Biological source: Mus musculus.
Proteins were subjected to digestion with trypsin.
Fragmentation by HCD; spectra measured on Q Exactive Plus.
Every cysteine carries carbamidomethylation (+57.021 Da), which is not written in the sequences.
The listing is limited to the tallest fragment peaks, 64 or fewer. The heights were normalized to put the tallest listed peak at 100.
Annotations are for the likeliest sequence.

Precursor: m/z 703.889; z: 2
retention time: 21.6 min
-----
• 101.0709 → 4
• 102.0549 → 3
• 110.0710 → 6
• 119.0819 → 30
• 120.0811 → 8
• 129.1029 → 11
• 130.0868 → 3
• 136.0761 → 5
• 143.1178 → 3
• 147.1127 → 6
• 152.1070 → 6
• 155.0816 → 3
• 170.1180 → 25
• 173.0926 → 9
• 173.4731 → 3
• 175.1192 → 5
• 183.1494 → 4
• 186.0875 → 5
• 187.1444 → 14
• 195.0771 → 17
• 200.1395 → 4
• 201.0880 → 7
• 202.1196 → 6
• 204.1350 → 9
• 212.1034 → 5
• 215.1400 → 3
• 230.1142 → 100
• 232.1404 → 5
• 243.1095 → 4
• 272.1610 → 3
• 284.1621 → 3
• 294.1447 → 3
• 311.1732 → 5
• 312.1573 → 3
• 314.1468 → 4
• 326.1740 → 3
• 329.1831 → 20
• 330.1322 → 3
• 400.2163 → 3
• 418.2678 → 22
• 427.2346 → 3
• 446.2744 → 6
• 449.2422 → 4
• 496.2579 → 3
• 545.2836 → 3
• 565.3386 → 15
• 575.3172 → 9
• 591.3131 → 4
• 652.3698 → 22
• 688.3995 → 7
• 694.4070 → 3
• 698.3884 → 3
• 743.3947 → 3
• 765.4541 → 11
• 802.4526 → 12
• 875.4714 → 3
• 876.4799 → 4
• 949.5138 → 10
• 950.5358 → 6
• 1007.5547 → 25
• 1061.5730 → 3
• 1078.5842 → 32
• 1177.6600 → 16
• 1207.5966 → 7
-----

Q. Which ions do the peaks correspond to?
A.
ion	m/z
y1 +K	147.1127
y2 +G	204.1350
y3 +K(+86.04)	418.2678
y4 +F	565.3386
y5 +S	652.3698
y6 +L	765.4541
y8 +GQ	950.5358
y9 +G	1007.5547
y10 +A	1078.5842
y11 +V	1177.6600
b2 +TQ	230.1142
b3 +V	329.1831
b4 +A	400.2163
y1-H2O	129.1029
y1-NH3	130.0868
y7-NH3	876.4799
y10-NH3	1061.5730
b2-H2O	212.1034
b3-H2O	311.1732
b3-NH3	312.1573
b6-H2O	496.2579
a2	202.1196
int(GQ)	186.0875
int(GGQ)	243.1095
int(K(+86.04)G)	272.1610
int(AGGQ)	314.1468
int(SFK(+86.04))	449.2422
Q immonium	101.0709
F immonium	120.0811

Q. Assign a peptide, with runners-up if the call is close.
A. TQVAGGQLSFK(+86.04)GK [fairly confident, 90%]

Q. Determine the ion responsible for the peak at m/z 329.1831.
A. m/z 329.1831 is identified as b3, representing the first 3 residues (TQV), charge 1+.

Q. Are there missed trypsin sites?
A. No, none.

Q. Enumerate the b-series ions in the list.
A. b2, b3 and b4.

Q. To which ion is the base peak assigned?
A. m/z 230.1142 is b2: the first 2 residues (TQ), charge 1+.